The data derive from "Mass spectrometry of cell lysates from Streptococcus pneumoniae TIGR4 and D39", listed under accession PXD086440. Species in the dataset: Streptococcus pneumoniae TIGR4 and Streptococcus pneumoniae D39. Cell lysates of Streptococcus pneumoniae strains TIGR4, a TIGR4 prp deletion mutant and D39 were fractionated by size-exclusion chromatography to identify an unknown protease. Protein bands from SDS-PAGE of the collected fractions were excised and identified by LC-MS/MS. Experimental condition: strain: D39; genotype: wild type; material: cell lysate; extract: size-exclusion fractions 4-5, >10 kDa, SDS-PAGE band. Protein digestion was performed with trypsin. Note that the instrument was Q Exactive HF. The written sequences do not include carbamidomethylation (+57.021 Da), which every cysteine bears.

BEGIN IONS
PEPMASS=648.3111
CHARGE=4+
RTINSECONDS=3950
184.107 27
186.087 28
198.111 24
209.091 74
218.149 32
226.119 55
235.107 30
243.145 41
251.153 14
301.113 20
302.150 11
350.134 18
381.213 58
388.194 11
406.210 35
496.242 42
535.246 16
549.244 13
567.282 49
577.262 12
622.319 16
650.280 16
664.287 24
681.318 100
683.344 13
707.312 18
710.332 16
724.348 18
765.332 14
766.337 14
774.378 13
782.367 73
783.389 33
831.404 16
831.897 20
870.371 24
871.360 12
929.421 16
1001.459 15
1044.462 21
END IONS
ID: NKYEDTNKHLFGVDFTNADYAK [99%]
Explained intensity: 68%
Protein: Pyruvate oxidase (spxB, Q54970)
Observed mass: 2589.215 Da
Order not shown by the fragments: N1-K2, T6-L10, F11-G12, A21-K22
Annotation: y6 (681.318); y7 (782.367); y3 (381.213); b2-NH3 (226.119); y5 (567.282); y4 (496.242); b2 (243.145); b3 (406.210); y2 (218.149); int YA (235.107); int NA (186.087); y6-NH3 (664.287); y9 (1044.462); int NAD (301.113); int ADY (350.134); b12^2 (724.348); b5 (650.280); y8 (929.421); b14^2 (831.404); b10^2 (622.319); b4 (535.246); y7-NH3 (765.332); b3-H2O (388.194)